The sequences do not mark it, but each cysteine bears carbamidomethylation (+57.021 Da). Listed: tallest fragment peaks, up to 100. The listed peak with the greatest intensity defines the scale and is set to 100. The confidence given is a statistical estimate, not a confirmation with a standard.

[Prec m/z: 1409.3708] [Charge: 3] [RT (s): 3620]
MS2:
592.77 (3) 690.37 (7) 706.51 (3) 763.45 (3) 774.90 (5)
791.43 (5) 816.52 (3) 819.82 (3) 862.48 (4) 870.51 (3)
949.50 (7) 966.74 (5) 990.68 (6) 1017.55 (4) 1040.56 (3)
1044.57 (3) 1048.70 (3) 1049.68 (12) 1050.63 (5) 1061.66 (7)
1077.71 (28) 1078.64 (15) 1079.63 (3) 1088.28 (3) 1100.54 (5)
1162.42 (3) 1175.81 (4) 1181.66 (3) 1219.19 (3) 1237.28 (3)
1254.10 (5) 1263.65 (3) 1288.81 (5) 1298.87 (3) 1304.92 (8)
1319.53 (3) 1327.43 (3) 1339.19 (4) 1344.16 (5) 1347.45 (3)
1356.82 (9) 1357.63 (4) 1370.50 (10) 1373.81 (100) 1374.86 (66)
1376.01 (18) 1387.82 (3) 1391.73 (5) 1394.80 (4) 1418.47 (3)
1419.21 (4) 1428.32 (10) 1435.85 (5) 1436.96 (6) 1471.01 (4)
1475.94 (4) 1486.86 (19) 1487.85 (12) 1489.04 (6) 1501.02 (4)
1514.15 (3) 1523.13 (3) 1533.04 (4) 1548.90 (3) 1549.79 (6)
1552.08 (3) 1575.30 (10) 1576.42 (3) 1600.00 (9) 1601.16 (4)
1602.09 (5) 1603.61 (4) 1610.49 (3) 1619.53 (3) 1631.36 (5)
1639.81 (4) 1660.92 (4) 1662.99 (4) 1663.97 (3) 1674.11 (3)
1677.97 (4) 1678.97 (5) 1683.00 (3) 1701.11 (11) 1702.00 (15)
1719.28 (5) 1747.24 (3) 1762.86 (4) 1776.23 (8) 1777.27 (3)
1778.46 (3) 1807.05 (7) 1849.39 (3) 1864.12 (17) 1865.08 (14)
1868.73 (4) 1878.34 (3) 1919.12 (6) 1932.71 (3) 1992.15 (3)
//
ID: RMNIFEASQPNFLEQLDLSKYTLLPNTAGASTAEEAVR picked at isotope +1 (confidence 30%) / RMNIFEASQPNFLEQLDLSKYTLLPN[Deamidated]TAGASTAEEAVR (confidence 25%) / RMNIFEASQPNFLEQ[Deamidated]LDLSKYTLLPNTAGASTAEEAVR (confidence 10%) / RMNIFEASQPN[Deamidated]FLEQLDLSKYTLLPNTAGASTAEEAVR (confidence 10%) / anything else (confidence 25%)
Precursor neutral mass: 4225.091 Da (M+1 peak)
Matched peaks (top candidate): b6 791.43, b8 949.50, y10 990.68, y11 1061.66, b9 1077.71, b9 isotope 1078.64, b11 1288.81, y14-NH3 1356.82, y14-NH3 isotope 1357.63, b23 2+ 1370.50, y14 1373.81, y14 isotope 1374.86, b12 1435.85, y15 1486.86, y15 isotope 1487.85, b13 1548.90, y29 2+ 1575.30, y16 1600.00, y16 isotope 1601.16, b14-NH3 1660.92, b14 1677.97, b14 isotope 1678.97, y17 1701.11, y18 1864.12, y18 isotope 1865.08, b16 1919.12, y19 1992.15

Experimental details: The sample under study is from Bacillus subtilis subsp. subtilis str. 168. Sample conditions: strain: 168 trp+; material: cells (intracellular proteins); extract: Arg-C digest; method: LTQ Orbitrap Elite, CID. The technique used to fragment the peptides was CID. Low-resolution MS/MS; allow 0.5 m/z on fragment masses.